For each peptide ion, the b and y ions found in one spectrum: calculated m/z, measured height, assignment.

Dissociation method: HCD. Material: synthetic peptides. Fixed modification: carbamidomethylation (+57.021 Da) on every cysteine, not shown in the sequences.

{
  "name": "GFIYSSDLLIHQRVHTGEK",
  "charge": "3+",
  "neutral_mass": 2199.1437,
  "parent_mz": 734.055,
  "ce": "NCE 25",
  "mz": [147.113, 205.097, 318.181, 333.177, 434.225, 481.245, 546.289, 571.283, 602.831, 659.373, 715.915, 773.428, 816.944, 860.460, 883.420, 934.494, 941.992, 954.512, 963.005, 998.534, 1091.570],
  "intensity": [2, 17, 19, 1, 3, 1, 1, 3, 1, 3, 4, 6, 20, 66, 2, 5, 100, 2, 1, 28, 3],
  "ann": ["y1", "b2", "b3", "y3", "y4", "b4", "y9 2+", "y5", "y10 2+", "y11 2+", "y12 2+", "y13 2+", "y14 2+", "y15 2+", "b8", "b16 2+", "y16 2+", "y8", "b17 2+", "y17 2+", "y9"]
}

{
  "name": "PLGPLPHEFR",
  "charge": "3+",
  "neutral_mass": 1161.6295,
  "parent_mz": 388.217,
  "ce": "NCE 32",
  "mz": [175.119, 211.144, 268.166, 294.648, 322.187, 343.174, 365.218, 399.716, 448.243, 451.230, 476.754, 478.302, 533.296, 575.355, 588.289, 685.342, 798.426, 895.478, 952.500],
  "intensity": [8, 11, 19, 14, 16, 49, 4, 3, 5, 15, 19, 7, 5, 1, 20, 100, 9, 3, 4],
  "ann": ["y1", "b2", "b3", "y4 2+", "y2", "y5 2+", "b4", "y6 2+", "y7 2+", "y3", "y8 2+", "b5", "y9 2+", "b6", "y4", "y5", "y6", "y7", "y8"]
}

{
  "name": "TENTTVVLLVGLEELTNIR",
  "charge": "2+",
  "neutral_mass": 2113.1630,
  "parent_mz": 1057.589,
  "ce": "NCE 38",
  "mz": [175.119, 231.098, 288.203, 345.140, 402.246, 446.188, 503.294, 547.236, 616.378, 646.304, 745.420, 858.457, 874.463, 987.547, 1044.568, 1143.637, 1256.721, 1369.805, 1468.873, 1567.942],
  "intensity": [44, 33, 18, 23, 13, 9, 18, 6, 30, 6, 27, 3, 22, 21, 100, 57, 43, 29, 32, 9],
  "ann": ["y1", "b2", "y2", "b3", "y3", "b4", "y4", "b5", "y5", "b6", "y6", "b8", "y7", "y8", "y9", "y10", "y11", "y12", "y13", "y14"]
}

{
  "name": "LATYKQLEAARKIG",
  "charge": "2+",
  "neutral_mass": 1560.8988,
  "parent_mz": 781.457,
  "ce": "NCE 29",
  "mz": [185.128, 286.176, 317.218, 557.341, 615.394, 638.872, 687.399, 689.396, 705.393, 724.915, 743.941, 744.436, 857.520, 985.579, 1113.674],
  "intensity": [25, 42, 12, 26, 34, 33, 45, 46, 15, 20, 42, 93, 71, 100, 40],
  "ann": ["b2", "b3", "y3", "y10 2+", "y6", "y11 2+", "b12 2+", "y12 2+", "b6", "y13 2+", "b13 2+", "y7", "y8", "y9", "y10"]
}

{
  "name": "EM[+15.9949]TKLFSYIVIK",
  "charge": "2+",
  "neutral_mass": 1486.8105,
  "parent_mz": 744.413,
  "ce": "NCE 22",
  "mz": [147.113, 260.197, 277.085, 359.265, 427.210, 565.284, 614.818, 619.312, 671.360, 869.513, 982.597, 1129.560, 1228.628],
  "intensity": [79, 100, 34, 38, 28, 35, 70, 37, 31, 60, 71, 44, 56],
  "ann": ["y1", "y2", "b2", "y3", "b7 2+", "b9 2+", "b10 2+", "b5", "b11 2+", "y7", "y8", "b9", "b10"]
}

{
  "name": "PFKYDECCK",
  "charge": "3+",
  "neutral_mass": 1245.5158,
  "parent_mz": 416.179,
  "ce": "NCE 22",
  "mz": [147.113, 245.128, 268.647, 307.143, 326.160, 373.223, 390.682, 437.657, 467.174, 470.697, 501.705, 536.287, 550.712, 575.239, 596.217, 651.314, 711.244, 780.356, 874.307, 940.387, 1002.402],
  "intensity": [3, 3, 1, 4, 17, 2, 2, 1, 12, 3, 20, 2, 2, 100, 15, 1, 7, 1, 19, 1, 1],
  "ann": ["y1", "b2", "b4 2+", "y2", "b5 2+", "b3", "b6 2+", "y6 2+", "y3", "b7 2+", "y7 2+", "b4", "b8 2+", "y8 2+", "y4", "b5", "y5", "b6", "y6", "b7", "y7"]
}

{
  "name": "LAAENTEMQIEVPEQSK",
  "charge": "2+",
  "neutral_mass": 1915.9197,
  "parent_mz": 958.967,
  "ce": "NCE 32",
  "mz": [147.113, 185.128, 234.145, 256.166, 362.203, 385.208, 491.246, 499.251, 588.299, 600.299, 687.367, 729.341, 816.410, 831.388, 860.382, 929.494, 988.440, 1057.552, 1101.525, 1188.593, 1230.567, 1317.635, 1418.683, 1532.726],
  "intensity": [2, 12, 4, 6, 7, 2, 4, 2, 100, 2, 13, 2, 12, 1, 1, 8, 3, 5, 1, 8, 1, 4, 3, 2],
  "ann": ["y1", "b2", "y2", "b3", "y3", "b4", "y4", "b5", "y5", "b6", "y6", "b7", "y7", "y14 2+", "b8", "y8", "b9", "y9", "b10", "y10", "b11", "y11", "y12", "y13"]
}

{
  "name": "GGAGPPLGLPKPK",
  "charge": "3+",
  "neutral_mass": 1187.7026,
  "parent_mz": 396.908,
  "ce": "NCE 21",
  "mz": [147.113, 235.160, 244.166, 291.702, 320.213, 340.162, 437.214, 469.313, 550.298, 582.397, 607.320, 639.419, 720.404, 752.503],
  "intensity": [5, 24, 20, 2, 7, 45, 14, 100, 5, 5, 58, 43, 3, 5],
  "ann": ["y1", "y4 2+", "y2", "y5 2+", "y6 2+", "b5", "b6", "y4", "b7", "y5", "b8", "y6", "b9", "y7"]
}

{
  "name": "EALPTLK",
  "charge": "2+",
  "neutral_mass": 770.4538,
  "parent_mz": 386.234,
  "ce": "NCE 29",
  "mz": [147.113, 201.087, 229.652, 260.197, 286.194, 361.245, 458.297, 571.381, 642.419],
  "intensity": [14, 9, 28, 24, 3, 21, 100, 12, 3],
  "ann": ["y1", "b2", "y4 2+", "y2", "y5 2+", "y3", "y4", "y5", "y6"]
}

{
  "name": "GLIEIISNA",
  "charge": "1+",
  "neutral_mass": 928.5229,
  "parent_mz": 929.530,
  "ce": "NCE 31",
  "mz": [171.113, 204.098, 284.197, 291.130, 404.214, 413.239, 526.324, 639.408],
  "intensity": [4, 6, 37, 5, 4, 100, 45, 4],
  "ann": ["b2", "y2", "b3", "y3", "y4", "b4", "b5", "b6"]
}